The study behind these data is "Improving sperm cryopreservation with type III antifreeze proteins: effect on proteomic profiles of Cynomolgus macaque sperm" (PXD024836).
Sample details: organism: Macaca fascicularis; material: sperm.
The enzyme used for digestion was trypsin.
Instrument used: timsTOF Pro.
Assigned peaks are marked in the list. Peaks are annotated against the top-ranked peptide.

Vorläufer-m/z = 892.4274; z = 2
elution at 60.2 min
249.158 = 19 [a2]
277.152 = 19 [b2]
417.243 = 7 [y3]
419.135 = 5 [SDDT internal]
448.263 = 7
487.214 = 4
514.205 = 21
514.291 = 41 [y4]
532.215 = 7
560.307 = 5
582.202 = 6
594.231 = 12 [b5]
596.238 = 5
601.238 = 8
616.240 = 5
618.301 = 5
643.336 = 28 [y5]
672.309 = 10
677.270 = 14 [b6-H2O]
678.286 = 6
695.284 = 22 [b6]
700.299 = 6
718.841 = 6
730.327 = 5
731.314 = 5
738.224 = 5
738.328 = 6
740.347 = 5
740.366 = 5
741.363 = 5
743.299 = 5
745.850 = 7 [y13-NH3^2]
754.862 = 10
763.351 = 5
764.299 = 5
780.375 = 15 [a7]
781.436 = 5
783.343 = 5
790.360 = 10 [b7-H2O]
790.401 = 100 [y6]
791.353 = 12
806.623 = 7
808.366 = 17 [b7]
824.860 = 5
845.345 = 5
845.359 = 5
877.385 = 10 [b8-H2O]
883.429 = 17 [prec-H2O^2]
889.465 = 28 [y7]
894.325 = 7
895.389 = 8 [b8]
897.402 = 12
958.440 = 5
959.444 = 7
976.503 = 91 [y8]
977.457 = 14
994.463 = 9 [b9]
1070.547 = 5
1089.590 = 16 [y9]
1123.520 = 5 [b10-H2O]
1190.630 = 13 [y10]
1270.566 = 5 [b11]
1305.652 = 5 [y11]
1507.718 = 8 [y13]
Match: YLSDDTISVFEPIER
How sure: confident, 99%
Theoretical neutral mass: 1782.8676 Da | Mass error: -15.3 ppm | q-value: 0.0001 | Neutral mass: 1782.840 Da